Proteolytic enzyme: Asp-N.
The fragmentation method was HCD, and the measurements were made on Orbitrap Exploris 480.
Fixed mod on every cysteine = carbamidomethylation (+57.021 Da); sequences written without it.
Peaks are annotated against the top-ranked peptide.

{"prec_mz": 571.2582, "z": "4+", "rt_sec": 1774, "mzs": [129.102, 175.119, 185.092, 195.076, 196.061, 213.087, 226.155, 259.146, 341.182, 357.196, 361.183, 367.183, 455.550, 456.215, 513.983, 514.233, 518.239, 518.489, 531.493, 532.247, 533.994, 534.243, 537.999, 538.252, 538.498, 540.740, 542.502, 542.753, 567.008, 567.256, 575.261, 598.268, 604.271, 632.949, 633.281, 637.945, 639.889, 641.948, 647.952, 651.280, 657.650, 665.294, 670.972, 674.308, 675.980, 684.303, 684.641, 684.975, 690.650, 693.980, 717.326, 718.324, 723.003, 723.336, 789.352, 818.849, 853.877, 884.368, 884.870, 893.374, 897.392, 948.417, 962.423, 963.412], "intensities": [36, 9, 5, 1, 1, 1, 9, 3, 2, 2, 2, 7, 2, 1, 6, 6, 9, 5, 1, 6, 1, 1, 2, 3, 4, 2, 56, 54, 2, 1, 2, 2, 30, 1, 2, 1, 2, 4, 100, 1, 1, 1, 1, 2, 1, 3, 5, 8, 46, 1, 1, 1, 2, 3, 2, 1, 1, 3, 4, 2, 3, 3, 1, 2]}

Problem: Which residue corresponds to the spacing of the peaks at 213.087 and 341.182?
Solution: The match is lysine (K): gap 128.095, residue mass 128.095.

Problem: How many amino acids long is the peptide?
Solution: A total of 19 residues.

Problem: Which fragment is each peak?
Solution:
| m/z | ion |
|---|---|
| 175.119 | y1 +R |
| 361.183 | y3 +AD |
| 259.146 | y4^2 +R |
| 367.183 | y6^2 +SE |
| 540.740 | y9^2 +SME |
| 455.550 | y11^3 +RQ |
| 532.247 | y13^3 +TE |
| 575.261 | y14^3 +E |
| 604.271 | y15^3 +S |
| 647.952 | y16^3 +M |
| 690.650 | y17^3 +K |
| 518.239 | y17^4 |
| 723.003 | y18^3 +P |
| 542.502 | y18^4 |
| 213.087 | b2 +DP |
| 341.182 | b3 +K |
| 789.352 | b7 |
| 818.849 | b14^2 |
| 674.308 | y11-NH3^2 |
| 853.877 | y14-NH3^2 |
| 897.392 | y15-NH3^2 |
| 962.423 | y16-H2O^2 |
| 195.076 | b2-H2O |
| 185.092 | a2 |
| 567.008 | p-NH3^4 |
| 226.155 | internal-PK |
| 357.196 | internal-PKM |
| 518.489 | y17^4 13C |
| 542.753 | y18^4 13C |
| 567.256 | p-NH3^4 13C |
| 723.336 | y18^3 13C |

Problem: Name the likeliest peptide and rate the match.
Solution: DPKMSETERQSMESERADR, 99%